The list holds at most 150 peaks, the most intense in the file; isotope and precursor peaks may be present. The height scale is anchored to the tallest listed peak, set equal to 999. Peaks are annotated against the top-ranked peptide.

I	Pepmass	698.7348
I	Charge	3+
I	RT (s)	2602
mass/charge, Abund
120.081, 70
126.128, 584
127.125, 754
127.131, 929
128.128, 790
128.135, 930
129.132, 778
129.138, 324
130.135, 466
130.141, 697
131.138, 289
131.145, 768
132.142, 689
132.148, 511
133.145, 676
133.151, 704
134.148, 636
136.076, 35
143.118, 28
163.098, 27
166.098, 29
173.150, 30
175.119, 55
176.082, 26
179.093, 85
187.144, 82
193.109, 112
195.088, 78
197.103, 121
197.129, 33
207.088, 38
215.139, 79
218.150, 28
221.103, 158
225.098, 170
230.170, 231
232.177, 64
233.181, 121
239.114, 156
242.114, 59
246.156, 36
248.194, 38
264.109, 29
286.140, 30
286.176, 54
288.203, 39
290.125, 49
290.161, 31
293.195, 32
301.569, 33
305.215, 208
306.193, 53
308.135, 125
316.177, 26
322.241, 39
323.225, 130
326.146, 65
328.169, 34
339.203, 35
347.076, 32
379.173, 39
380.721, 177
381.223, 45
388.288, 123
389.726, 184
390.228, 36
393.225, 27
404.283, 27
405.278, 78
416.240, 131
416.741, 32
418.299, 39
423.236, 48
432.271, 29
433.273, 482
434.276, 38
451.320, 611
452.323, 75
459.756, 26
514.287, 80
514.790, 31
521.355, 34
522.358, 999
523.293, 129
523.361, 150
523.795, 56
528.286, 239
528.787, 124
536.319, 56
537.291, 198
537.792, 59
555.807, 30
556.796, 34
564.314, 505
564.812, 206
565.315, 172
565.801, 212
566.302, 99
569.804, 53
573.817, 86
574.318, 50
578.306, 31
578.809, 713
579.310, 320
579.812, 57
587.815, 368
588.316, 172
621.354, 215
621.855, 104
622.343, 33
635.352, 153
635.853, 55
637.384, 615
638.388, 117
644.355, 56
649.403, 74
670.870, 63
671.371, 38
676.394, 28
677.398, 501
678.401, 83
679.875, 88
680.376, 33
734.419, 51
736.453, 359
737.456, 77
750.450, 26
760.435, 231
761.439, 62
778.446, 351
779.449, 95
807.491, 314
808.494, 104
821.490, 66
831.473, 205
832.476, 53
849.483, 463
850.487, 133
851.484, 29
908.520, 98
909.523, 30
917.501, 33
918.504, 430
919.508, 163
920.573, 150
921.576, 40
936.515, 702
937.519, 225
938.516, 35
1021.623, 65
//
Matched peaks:
| m/z | ion |
|---|---|
| 451.320 | y1 +K(+304.21) |
| 522.358 | y2 +A |
| 637.384 | y3 +D |
| 736.453 | y4 +V |
| 807.491 | y5 +A |
| 920.573 | y6 +L |
| 1021.623 | y7 +T |
| 831.473 | y13^2+ |
| 433.273 | b1 +(+304.21)-Q |
| 564.314 | b2 +M |
| 677.398 | b3 +L |
| 778.446 | b4 +T |
| 849.483 | b5 +A |
| 936.515 | b6 +S |
| 537.291 | b7^2+ +H |
| 587.815 | b8^2+ +T |
| 644.355 | b9^2+ +L |
| 679.875 | b10^2+ +A |
| 760.435 | b4-H2O |
| 918.504 | b6-H2O |
| 528.286 | b7-H2O^2+ |
| 578.809 | b8-H2O^2+ |
| 635.352 | b9-H2O^2+ |
| 670.870 | b10-H2O^2+ |
| 405.278 | a1 |
| 536.319 | a2 |
| 649.403 | a3 |
| 750.450 | a4 |
| 821.490 | a5 |
| 908.520 | a6 |
| 187.144 | internal LT-CO |
| 197.103 | internal SH-CO |
| 197.129 | internal LT-H2O |
| 207.088 | internal SH-H2O |
| 215.139 | internal LT |
| 221.103 | internal HT-H2O |
| 225.098 | internal SH |
| 239.114 | internal HT |
| 286.140 | internal AVD |
| 286.176 | internal LTA |
| 308.135 | internal SHT-H2O |
| 326.146 | internal SHT |
| 423.236 | internal HTLA |
| 305.215 | tag ion |
| 126.128 | reporter ion |
| 127.125 | reporter ion |
| 127.131 | reporter ion |
| 128.128 | reporter ion |
| 128.135 | reporter ion |
| 129.132 | reporter ion |
| 129.138 | reporter ion |
| 130.135 | reporter ion |
| 130.141 | reporter ion |
| 131.138 | reporter ion |
| 131.145 | reporter ion |
| 132.142 | reporter ion |
| 132.148 | reporter ion |
| 133.145 | reporter ion |
| 133.151 | reporter ion |
| 134.148 | reporter ion |
| 434.276 | b1 M+1 |
| 452.323 | y1 M+1 |
| 523.361 | y2 M+1 |
| 528.787 | b7-H2O^2+ M+1 |
| 537.792 | b7^2+ M+1 |
| 565.315 | b2 M+1 |
| 579.310 | b8-H2O^2+ M+1 |
| 579.812 | b8-H2O^2+ M+2 |
| 588.316 | b8^2+ M+1 |
| 635.853 | b9-H2O^2+ M+1 |
| 638.388 | y3 M+1 |
| 671.371 | b10-H2O^2+ M+1 |
| 678.401 | b3 M+1 |
| 680.376 | b10^2+ M+1 |
| 737.456 | y4 M+1 |
| 761.439 | b4-H2O M+1 |
| 779.449 | b4 M+1 |
| 808.494 | y5 M+1 |
| 850.487 | b5 M+1 |
| 851.484 | b5 M+2 |
| 909.523 | a6 M+1 |
| 919.508 | b6-H2O M+1 |
| 921.576 | y6 M+1 |
| 937.519 | b6 M+1 |
| 938.516 | b6 M+2 |
Interpretation: (+304.21)-QMLTASHTLAVDAK(+304.21)
Confidence in the match: secure, 99%
Runners-up: nothing close
Modified residues: a TMTpro tag on the N-terminus and a TMTpro tag on K14; Formula: C79[13C]14H158N20[15N]4O27S; Mass error: +1.2 ppm; Share of listed intensity explained: 85%; Protein's organism: Rattus norvegicus; Precursor neutral mass: 2093.183 Da

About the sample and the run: The sample is from Rattus norvegicus. Recorded for this sample: material: whole brain. Proteins were cut into peptides with trypsin. Tandem mass spectra were obtained on Orbitrap Fusion by means of HCD fragmentation.